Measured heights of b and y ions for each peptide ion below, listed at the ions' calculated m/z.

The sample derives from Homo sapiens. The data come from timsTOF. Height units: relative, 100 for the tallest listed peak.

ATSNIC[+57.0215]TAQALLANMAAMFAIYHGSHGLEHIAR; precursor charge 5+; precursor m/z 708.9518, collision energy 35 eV
359.240 42 y3
374.167 35 b4
487.251 100 b5
496.299 32 y4
607.313 42 y11²⁺
647.282 85 b6
688.845 43 y12²⁺
745.387 37 y13²⁺
748.329 16 b7
780.905 67 y14²⁺
795.447 43 y7
819.367 62 b8
854.439 35 y15²⁺
919.960 58 y16²⁺
947.425 18 b9
955.478 65 y17²⁺
990.997 8 y18²⁺
1018.462 92 b10
1019.538 8 y9
1056.517 78 y19²⁺
1076.560 52 y10
1113.538 26 y20²⁺

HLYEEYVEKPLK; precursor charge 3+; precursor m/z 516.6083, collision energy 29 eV
307.697 59 y5²⁺
357.250 50 y3
414.214 39 b3
485.345 28 y4
503.284 43 y8²⁺
543.256 68 b4
567.806 82 y9²⁺
614.387 100 y5
644.814 46 b10²⁺
649.337 33 y10²⁺
672.299 72 b5
713.456 35 y6
835.362 24 b6
876.519 11 y7
934.430 23 b7
1063.473 15 b8
1191.568 27 b9

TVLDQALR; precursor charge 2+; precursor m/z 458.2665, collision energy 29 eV
288.203 100 y2
487.299 64 y4
602.326 36 y5
715.410 78 y6
814.478 74 y7

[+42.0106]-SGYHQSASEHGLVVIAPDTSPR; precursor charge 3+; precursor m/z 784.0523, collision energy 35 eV
272.172 41 y2
336.669 34 y6²⁺
359.204 24 y3
460.251 60 y4
478.264 29 y9²⁺
563.731 14 b10²⁺
575.278 18 y5
592.242 21 b11²⁺
648.784 29 b12²⁺
672.331 65 y6
681.380 58 y13²⁺
698.318 29 b13²⁺
743.368 89 y7
747.852 100 b14²⁺
789.418 29 y15²⁺
804.394 9 b15²⁺
824.936 12 y16²⁺
839.913 28 b16²⁺
856.452 89 y8
868.452 44 y17²⁺
932.482 16 y18²⁺
955.521 20 y9
989.396 12 b9
1001.011 31 y19²⁺
1054.589 68 y10
1082.543 38 y20²⁺
1167.673 22 y11
1224.695 19 y12
1361.754 16 y13

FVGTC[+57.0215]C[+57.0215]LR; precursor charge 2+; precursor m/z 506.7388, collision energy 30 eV
288.203 34 y2
405.213 21 b4
448.234 13 y3
608.264 6 y4
709.312 33 y5
766.333 100 y6
838.359 18 b7
865.402 23 y7